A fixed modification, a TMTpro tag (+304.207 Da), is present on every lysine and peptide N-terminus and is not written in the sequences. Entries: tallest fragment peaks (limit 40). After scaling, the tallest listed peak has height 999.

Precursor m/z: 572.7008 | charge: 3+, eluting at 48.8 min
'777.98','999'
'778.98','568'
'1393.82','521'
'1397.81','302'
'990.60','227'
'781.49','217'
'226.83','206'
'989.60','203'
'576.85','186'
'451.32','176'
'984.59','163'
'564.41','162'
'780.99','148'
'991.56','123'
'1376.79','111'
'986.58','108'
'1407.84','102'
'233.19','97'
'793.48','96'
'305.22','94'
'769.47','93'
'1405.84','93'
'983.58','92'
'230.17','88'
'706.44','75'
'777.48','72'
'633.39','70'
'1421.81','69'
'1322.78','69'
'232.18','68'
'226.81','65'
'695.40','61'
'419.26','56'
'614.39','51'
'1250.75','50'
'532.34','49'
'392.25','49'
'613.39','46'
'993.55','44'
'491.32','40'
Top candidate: SVKNDLK (90%)
Monoisotopic mass: 1715.0763 Da
Mass error: +2.5 ppm
Explained intensity: 15%
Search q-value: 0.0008
Assignments:
'777.98','999' none
'778.98','568' none
'1393.82','521' none
'1397.81','302' none
'990.60','227' none
'781.49','217' none
'226.83','206' none
'989.60','203' none
'576.85','186' b5++
'451.32','176' y1+
'984.59','163' none
'564.41','162' y2+
'780.99','148' none
'991.56','123' none
'1376.79','111' none
'986.58','108' none
'1407.84','102' none
'233.19','97' none
'793.48','96' y4+
'305.22','94' tag ion
'769.47','93' none
'1405.84','93' none
'983.58','92' none
'230.17','88' none
'706.44','75' none
'777.48','72' none
'633.39','70' b6++
'1421.81','69' none
'1322.78','69' none
'232.18','68' none
'226.81','65' none
'695.40','61' none
'419.26','56' none
'614.39','51' none
'1250.75','50' none
'532.34','49' none
'392.25','49' b1+
'613.39','46' y5++
'993.55','44' none
'491.32','40' b2+

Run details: Cleavage enzyme: trypsin. MS used: Orbitrap Fusion Lumos.